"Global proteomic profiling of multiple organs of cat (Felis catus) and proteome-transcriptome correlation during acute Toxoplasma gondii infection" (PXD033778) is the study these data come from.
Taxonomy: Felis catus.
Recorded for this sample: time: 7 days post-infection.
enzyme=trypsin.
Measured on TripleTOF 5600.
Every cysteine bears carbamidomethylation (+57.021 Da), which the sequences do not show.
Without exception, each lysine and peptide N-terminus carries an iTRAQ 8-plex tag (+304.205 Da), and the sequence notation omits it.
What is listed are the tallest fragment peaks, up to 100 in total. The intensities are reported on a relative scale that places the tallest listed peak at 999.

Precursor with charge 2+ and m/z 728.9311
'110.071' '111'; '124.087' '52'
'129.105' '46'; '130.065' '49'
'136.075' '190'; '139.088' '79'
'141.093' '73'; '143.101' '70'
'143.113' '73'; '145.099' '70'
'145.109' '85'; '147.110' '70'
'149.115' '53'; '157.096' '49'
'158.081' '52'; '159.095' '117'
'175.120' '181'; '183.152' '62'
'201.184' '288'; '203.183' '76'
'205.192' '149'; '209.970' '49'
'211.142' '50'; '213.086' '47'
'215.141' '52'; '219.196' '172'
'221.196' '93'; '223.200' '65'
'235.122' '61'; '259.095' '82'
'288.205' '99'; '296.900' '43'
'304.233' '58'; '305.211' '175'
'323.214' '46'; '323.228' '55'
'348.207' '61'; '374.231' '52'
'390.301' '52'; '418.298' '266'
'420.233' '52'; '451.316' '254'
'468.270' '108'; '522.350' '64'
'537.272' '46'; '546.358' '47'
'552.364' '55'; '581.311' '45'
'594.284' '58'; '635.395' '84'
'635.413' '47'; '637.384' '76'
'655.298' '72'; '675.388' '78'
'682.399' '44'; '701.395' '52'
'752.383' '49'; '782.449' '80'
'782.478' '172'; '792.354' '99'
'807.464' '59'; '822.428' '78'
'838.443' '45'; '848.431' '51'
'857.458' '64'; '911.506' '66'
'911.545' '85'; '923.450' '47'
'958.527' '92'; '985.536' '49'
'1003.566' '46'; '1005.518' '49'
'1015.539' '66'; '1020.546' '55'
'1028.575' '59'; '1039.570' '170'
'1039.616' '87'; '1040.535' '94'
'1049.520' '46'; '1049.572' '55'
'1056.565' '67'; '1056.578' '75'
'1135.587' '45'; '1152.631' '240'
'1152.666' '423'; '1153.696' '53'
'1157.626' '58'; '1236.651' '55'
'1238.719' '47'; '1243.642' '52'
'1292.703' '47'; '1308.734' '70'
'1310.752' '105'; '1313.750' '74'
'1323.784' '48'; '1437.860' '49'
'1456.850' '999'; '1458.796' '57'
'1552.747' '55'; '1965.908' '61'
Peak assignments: 175.120: y1 +R, 288.205: y2 +L, 635.395: y5 +PHI, 782.478: y6 +F, 911.506: y7 +E, 1039.570: y8 +Q, 418.298: b1 +I, 546.358: b2 +Q, 675.388: b3 +E, 1056.578: b6 +FPH, 1152.631: b7-NH3, 390.301: a1, 110.071: H immonium, 305.211: intact tag
ID: IQEFPHILR, confident, 99%
Formula: C61[13C]7H109N18[15N]O16
Monoisotopic mass: 1455.8505 Da
Matched intensity: 20%
Taxon: Felis catus
Order not shown by the fragments: P5-H6